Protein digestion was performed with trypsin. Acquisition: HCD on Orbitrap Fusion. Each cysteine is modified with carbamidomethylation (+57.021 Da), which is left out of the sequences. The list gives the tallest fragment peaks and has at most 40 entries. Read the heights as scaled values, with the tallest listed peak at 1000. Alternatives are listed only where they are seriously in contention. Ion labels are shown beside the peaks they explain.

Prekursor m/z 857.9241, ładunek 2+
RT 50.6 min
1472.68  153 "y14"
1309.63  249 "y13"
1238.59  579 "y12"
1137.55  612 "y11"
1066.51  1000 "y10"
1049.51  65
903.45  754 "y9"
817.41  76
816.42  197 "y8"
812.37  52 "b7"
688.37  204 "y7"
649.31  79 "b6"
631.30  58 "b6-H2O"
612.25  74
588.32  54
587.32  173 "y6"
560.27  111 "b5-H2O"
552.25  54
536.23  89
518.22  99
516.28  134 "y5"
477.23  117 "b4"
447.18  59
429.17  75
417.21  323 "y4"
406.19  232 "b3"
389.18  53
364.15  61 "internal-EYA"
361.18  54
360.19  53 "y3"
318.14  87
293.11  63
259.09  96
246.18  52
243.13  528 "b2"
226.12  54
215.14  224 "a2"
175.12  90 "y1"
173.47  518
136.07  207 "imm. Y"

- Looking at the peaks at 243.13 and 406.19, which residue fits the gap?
  Observed 163.06, residue mass 163.06, matched to tyrosine (Y).

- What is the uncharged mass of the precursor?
  1713.834 Da, i.e. (m/z − 1.00728) × 2.

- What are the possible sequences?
  1. IEYATAYSQTAVGGQR [99%]

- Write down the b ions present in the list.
  b2, b3, b4, b6 and b7.

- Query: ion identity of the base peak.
  Peak at m/z 1066.51, assigned y10: the last 10 residues (YSQTAVGGQR), charge 1+.

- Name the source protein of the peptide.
  Lysyl oxidase homolog (ROHU_036077, A0A498NLR3), residues 629 to 644 (shared; other genes: 1).

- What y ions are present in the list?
  y1, y3, y4, y5, y6, y7, y8, y9, y10, y11, y12, y13 and y14.